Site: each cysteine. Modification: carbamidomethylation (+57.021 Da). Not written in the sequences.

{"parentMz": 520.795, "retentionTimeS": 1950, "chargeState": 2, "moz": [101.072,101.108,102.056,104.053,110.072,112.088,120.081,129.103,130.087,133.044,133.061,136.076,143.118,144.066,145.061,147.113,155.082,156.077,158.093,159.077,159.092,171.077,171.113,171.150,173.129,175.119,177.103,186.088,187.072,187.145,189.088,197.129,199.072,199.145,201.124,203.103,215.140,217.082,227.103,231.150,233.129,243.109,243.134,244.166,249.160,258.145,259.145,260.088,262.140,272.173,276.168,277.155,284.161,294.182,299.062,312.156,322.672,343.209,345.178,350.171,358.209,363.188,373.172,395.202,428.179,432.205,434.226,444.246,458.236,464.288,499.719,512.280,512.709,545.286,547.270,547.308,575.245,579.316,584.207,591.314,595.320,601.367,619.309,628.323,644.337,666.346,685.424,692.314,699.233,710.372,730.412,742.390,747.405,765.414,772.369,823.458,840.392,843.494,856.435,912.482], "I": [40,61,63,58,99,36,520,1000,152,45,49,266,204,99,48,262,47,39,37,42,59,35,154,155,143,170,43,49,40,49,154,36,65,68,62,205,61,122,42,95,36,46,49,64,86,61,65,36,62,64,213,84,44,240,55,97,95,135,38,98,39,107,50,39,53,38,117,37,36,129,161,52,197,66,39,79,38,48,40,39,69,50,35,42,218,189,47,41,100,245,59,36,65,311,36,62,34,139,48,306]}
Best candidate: KFVSDGLFK (confident, 99%)
Modifications: none; Formula: C50H77N11O13; Calculated mass: 1039.5702 Da; From protein: 40S ribosomal protein S3 (LOC116301252, A0A6P8IHX1); Location: 10-18; Order not shown by the fragments: G6-L7
Matched peaks: 101.11 (a1), 120.08 (imm F), 129.10 (y1-H2O), 130.09 (y1-NH3), 147.11 (y1), 259.15 (b2-NH3), 260.09 (internal SDG), 276.17 (b2), 277.16 (y2-NH3), 294.18 (y2), 358.21 (b3-NH3), 373.17 (internal SDGL), 464.29 (y4), 512.28 (prec-NH3^2), 579.32 (y5), 666.35 (y6), 747.41 (b7), 765.41 (y7), 912.48 (y8)

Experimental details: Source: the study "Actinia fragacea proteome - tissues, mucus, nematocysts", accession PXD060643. Species: Actinia fragacea. Protease: trypsin. Fragmentation was carried out by HCD, with Q Exactive HF as the instrument.